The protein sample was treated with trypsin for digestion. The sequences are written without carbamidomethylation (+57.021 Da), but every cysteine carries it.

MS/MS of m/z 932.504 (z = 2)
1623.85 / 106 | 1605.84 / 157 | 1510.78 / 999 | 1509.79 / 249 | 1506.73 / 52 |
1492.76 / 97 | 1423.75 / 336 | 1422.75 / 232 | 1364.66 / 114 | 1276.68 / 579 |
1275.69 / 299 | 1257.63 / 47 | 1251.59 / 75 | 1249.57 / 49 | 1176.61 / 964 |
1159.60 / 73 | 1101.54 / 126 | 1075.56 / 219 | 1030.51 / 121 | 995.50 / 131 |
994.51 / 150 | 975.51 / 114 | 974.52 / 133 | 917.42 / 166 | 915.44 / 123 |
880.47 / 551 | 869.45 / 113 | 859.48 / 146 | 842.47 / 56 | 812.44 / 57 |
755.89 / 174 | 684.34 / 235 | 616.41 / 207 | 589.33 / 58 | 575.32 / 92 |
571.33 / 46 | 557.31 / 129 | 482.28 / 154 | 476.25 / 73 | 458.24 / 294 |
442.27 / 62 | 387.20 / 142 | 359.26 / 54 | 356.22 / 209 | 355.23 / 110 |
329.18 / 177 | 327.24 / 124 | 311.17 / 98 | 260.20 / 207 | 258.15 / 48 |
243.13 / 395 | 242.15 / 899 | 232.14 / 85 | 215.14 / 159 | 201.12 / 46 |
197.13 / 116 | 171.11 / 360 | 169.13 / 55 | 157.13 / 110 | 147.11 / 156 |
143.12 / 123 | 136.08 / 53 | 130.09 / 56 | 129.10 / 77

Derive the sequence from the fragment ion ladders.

The precursor ion at m/z 932.504 carries charge 2+, so its neutral mass is 1862.993 Da.

Reading from the C-terminal end, the y series starts at water plus a proton (19.018):
y1 147.11: +128.09 = K
y2 260.20: +113.09 = L/I
y3 359.26: +99.06 = V
y5 616.41: +257.15 = a gap (could be E + K, or R + T, in either order)
y7 859.48: +243.07 = a gap (could be D + Q, or E + N, in either order)
y8 974.52: +115.04 = D
y9 1075.56: +101.04 = T
y10 1176.61: +101.05 = T
y11 1275.69: +99.08 = V
y12 1422.75: +147.06 = F
y13 1509.79: +87.04 = S
Step from the final y ion to the whole peptide (MH+): 354.21 = residues not identified by this step

b series, read from the N-terminus, beginning at a proton (1.007):
b2 171.11: +170.10 = a gap (could be A + V, or G + L/I, in either order)
b3 242.15: +71.04 = A
b4 355.23: +113.08 = L/I
b5 442.27: +87.04 = S
b6 589.33: +147.06 = F

So far the sequence reads <gap 170.10>ALSFVTTD<gap 243.07><gap 257.15>VLK, with masses in place of the unread parts. Leu and Ile weigh the same, so both are written L.

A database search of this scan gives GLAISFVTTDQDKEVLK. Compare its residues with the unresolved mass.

170.10 Da is GL, whose residues add up to 170.106.
243.07 Da is QD, whose residues add up to 243.086.
257.15 Da is KE, whose residues add up to 257.138.
Peptide mass: 1862.999 Da (calculated).

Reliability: almost certain, 99%
Annotated peaks: y1-NH3 (130.09), a2 (143.12), y1 (147.11), b2 (171.11), int. IS (201.12), b3 (242.15), int. KE (258.15), y2 (260.20), a4 (327.24), b4 (355.23), y3 (359.26), b5 (442.27), b6-H2O (571.33), b6 (589.33), y5 (616.41), y7-NH3 (842.47), y7 (859.48), y8 (974.52), y9 (1075.56), y10-NH3 (1159.60), y10 (1176.61), y11 (1275.69), y12 (1422.75), y12 iso1 (1423.75), y13-NH3 (1492.76), y13 (1509.79), y14-NH3 (1605.84)